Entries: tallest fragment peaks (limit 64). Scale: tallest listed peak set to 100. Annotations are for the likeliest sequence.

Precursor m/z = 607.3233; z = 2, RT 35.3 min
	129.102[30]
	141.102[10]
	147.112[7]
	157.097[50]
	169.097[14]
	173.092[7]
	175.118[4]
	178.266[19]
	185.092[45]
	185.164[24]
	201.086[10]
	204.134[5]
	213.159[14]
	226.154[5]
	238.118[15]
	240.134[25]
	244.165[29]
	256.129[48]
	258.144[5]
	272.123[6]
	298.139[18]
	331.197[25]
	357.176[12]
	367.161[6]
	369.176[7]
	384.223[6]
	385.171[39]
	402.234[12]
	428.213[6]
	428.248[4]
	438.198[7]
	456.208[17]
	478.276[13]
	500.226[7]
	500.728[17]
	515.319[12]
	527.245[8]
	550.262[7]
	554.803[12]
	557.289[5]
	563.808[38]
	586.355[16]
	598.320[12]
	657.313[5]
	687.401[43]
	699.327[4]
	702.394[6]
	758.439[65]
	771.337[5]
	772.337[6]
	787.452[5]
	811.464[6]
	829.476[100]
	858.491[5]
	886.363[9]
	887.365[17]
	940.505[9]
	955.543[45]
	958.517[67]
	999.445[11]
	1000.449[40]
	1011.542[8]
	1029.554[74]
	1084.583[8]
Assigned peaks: 147.11 (y1) | 244.17 (y2) | 331.20 (y3) | 402.23 (y4) | 515.32 (y5) | 586.36 (y6) | 687.40 (y7) | 758.44 (y8) | 829.48 (y9) | 958.52 (y10) | 1029.55 (y11) | 563.81 (y12^2) | 185.09 (b2) | 256.13 (b3) | 385.17 (b4) | 456.21 (b5) | 527.25 (b6) | 699.33 (b8) | 129.10 (y1-18) | 226.15 (y2-18) | 384.22 (y4-18) | 811.46 (y9-18) | 940.51 (y10-18) | 1011.54 (y11-18) | 554.80 (y12-18^2) | 238.12 (b3-18) | 367.16 (b4-18) | 438.20 (b5-18) | 157.10 (a2) | 357.18 (a4) | 428.21 (a5) | 598.32 (parent-18^2) | 141.10 (int. PA-28) | 169.10 (int. PA) | 173.09 (int. AT) | 201.09 (int. AE) | 272.12 (int. AEA) | 298.14 (int. PAE) | 369.18 (int. PAEA)
Best hit: SPAEAATALASPK
Probability: 99%
Alternative assignments: none close
Modified residues: none | Calculated monoisotopic mass: 1212.6350 Da | Error: -2.4 ppm | Observed mass: 1212.632 Da
Apparently also in the isolation window: KEPAVLELEGK [z=2] - 204.13 (y2) | 258.14 (b2) | 787.45 (y7) | 858.49 (y8) | 955.54 (y9) | 1084.58 (y10)

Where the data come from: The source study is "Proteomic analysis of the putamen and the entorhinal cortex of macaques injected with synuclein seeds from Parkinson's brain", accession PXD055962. Experimental condition: organism: Papio (baboon). Enzyme used for proteolysis: trypsin. MS/MS on Orbitrap Fusion Lumos, fragmentation by HCD.